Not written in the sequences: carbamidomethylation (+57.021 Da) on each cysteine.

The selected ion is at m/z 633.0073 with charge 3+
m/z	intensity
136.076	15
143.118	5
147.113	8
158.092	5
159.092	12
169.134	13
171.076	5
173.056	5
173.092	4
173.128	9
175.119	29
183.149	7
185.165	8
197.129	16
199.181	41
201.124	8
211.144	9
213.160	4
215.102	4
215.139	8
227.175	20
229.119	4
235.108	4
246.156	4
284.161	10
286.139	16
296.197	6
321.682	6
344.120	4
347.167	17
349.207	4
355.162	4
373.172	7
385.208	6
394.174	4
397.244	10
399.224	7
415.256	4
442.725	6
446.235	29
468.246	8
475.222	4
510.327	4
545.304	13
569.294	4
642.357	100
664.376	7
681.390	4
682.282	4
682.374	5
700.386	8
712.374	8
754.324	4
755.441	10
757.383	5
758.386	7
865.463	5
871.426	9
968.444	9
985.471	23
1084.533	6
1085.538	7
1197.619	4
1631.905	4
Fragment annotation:
ion	m/z
y1	175.119
y3	347.167
y4	446.235
y5	545.304
y6	642.357
y6²⁺	321.682
y7	757.383
y8	871.426
y9	985.471
y10	1084.533
y11	1197.619
b2	227.175
b4	415.256
b7	700.386
y1-NH3	158.092
y9-NH3	968.444
b4-H2O	397.244
b5-H2O	510.327
b7-H2O	682.374
a2	199.181
int(PV-CO)	169.134
int(GD)	173.056
int(SI-CO)	173.128
int(IV-CO)	185.165
int(PV)	197.129
int(SI)	201.124
int(IV)	213.160
int(IT)	215.139
int(DI)	229.119
int(IGD)	286.139
int(PVV)	296.197
int(NND)	344.120
int(SIGD)	373.172
int(GDIV)	385.208
int(IGDI)	399.224
int(PVVGD)	468.246
y10+i	1085.538
Suggested sequence: LITSIGDIVNNDPVVGDR [0.99]
Modifications: none
Matched intensity: 75%
Bond coverage: 12 of 17
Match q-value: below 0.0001
Species: Dicentrarchus labrax
Neutral mass: 1896.000 Da
Stretches of unproven order: T3-S4, I5-D7, G16-D17

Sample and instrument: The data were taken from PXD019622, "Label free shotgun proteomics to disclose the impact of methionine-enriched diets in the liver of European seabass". Sample from Dicentrarchus labrax. The digesting enzyme was trypsin. MS instrument: Q Exactive.